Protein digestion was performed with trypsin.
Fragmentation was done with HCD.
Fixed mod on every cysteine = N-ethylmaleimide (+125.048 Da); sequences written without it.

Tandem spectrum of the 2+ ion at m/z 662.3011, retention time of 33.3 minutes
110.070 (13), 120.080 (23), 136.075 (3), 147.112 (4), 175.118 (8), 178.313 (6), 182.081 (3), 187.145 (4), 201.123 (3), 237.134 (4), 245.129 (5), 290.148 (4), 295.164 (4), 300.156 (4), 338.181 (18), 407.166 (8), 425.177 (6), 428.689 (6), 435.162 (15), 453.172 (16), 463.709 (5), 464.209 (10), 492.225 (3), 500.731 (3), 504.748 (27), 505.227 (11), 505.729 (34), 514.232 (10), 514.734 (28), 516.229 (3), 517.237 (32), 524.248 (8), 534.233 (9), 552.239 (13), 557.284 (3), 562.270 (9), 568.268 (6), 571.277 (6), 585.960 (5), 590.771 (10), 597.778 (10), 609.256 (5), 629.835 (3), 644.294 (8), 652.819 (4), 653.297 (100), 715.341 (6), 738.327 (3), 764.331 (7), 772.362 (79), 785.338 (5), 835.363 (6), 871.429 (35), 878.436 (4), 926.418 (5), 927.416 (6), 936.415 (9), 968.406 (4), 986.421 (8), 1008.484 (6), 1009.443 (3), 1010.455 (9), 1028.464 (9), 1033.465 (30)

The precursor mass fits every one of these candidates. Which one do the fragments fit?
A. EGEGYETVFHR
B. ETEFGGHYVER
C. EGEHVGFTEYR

It is C, EGEHVGFTEYR.

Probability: 0.99
Fragment ions:
- p-H2O++, 653.297
- y6+, 772.362
- y7+, 871.429
- y8++, 504.748
- F immonium, 120.080
- y2+, 338.181
- b4+, 453.172
- b4-H2O+, 435.162
- b5+, 552.239
- H immonium, 110.070
- y10++, 597.778
- b5-H2O+, 534.233
- b9+, 986.421
- y1+, 175.118
- a5+, 524.248
- y5+, 715.341
- y8+, 1008.484
- y4+, 568.268
- a4+, 425.177
- b6+, 609.256
- b9-H2O+, 968.406
- internal HV, 237.134
- Y immonium, 136.075
- b7-H2O+, 738.327
Looks chimeric with: AAFPTATEEEEK, 2+, precursor 661.81. Ions: y1+ 147.112, b3+ 290.148, y6+ 764.331, y7+ 835.363, y8+ 936.415, y9+ 1033.465